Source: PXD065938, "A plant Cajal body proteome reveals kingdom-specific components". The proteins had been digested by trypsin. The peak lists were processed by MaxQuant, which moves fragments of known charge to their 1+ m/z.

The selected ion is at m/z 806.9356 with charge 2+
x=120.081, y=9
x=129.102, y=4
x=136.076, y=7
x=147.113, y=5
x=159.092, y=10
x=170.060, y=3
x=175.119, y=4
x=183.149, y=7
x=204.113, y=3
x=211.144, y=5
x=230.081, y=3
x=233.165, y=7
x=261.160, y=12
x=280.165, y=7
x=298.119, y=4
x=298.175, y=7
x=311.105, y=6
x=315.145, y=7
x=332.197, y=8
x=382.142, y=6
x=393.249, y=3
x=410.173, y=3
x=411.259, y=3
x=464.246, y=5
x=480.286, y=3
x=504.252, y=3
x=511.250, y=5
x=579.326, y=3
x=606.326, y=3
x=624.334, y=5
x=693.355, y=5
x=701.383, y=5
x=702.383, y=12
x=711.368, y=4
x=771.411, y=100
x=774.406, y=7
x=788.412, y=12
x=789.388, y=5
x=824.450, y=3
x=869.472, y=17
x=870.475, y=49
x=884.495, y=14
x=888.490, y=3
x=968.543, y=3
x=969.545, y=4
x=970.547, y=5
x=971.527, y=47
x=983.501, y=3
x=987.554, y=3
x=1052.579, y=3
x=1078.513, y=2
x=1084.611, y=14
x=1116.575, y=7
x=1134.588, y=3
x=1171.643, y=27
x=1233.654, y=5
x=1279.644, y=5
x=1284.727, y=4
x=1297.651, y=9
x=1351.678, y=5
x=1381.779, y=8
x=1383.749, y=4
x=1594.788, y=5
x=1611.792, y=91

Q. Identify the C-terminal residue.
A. Arginine, symbol R.

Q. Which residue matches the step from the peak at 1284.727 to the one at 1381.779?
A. The peaks are 97.052 apart, matching proline (P) with residue mass 97.053.

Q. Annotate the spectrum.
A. 175.119 y1, 280.165 internal SPI-H2O, 298.175 internal SPI, 411.259 internal PISL, 504.252 y5, 511.250 b6-H2O, 624.334 b7-H2O, 711.368 b8-H2O, 771.411 y8, 824.450 b9-H2O, 884.495 y9, 971.527 y10, 1084.611 y11, 1171.643 y12, 1284.727 y13, 1381.779 y14

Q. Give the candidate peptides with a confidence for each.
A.
1. GSSPISLSIPAVNTGGR (0.99)

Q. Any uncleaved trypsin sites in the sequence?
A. Zero missed sites.